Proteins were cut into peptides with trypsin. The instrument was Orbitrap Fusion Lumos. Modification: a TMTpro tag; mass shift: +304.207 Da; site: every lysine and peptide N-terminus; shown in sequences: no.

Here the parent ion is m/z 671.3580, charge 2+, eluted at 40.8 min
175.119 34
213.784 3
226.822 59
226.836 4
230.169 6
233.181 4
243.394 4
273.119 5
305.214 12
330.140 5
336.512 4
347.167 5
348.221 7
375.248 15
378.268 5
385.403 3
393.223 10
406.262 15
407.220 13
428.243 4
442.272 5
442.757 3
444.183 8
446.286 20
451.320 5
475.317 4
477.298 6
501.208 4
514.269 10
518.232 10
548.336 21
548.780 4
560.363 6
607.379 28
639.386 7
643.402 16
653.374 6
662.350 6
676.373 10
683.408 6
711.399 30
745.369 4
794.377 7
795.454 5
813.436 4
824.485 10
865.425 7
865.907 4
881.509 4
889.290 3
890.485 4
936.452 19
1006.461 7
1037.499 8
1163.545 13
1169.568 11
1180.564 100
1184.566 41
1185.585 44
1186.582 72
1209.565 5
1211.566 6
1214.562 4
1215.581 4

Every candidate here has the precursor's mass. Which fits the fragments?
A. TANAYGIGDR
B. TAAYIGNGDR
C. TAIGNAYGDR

(B)
Matched b and y ion counts: 6 for A, 11 for B and 6 for C.

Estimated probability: 0.99
Annotated peaks:
175.119,y1
347.167,y3
518.232,y5
794.377,y7
936.452,y9
406.262,b1
477.298,b2
548.336,b3
711.399,b4
824.485,b5
881.509,b6
273.119,y2-NH3
330.140,y3-NH3
444.183,y4-NH3
501.208,y5-NH3
378.268,a1
683.408,a4
662.350,precursor-H2O^2
305.214,tag ion